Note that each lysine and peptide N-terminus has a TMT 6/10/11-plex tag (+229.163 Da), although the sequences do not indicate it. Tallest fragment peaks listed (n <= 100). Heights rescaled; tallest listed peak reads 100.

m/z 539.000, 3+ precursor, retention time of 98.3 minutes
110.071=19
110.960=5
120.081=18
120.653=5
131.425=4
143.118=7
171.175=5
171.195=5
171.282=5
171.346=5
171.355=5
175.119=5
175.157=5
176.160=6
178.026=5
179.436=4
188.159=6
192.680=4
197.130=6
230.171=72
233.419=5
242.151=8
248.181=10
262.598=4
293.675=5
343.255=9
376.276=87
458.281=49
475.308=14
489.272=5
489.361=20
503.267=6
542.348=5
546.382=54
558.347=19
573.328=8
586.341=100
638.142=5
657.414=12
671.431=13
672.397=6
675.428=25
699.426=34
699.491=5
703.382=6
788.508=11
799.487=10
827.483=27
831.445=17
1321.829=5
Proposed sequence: LDQLQLEGLK (0.99)
PTMs: only the fixed ones
Chemical formula: C67[13C]8H129N15[15N]2O21
Monoisotopic mass: 1613.9758 Da
Species: Homo sapiens
Precursor neutral mass: 1613.978 Da
Labelled peaks: 230.17: whole tag | 242.15: internal QL | 343.26: b1 | 376.28: y1 | 458.28: b2 | 489.36: y2 | 546.38: y3 | 558.35: a3 | 586.34: b3 | 657.41: y4-H2O | 671.43: a4 | 675.43: y4 | 699.43: b4 | 788.51: y5 | 799.49: a5 | 827.48: b5

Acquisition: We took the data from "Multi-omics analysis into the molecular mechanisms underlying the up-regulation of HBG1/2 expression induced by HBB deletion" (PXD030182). The specimen is from Homo sapiens. Sample details: strain: HUDEP2; material: cells; mixed conditions: wild type and HBB knockout. Protease used: trypsin. MS2 spectra: HCD, acquired on LTQ Orbitrap.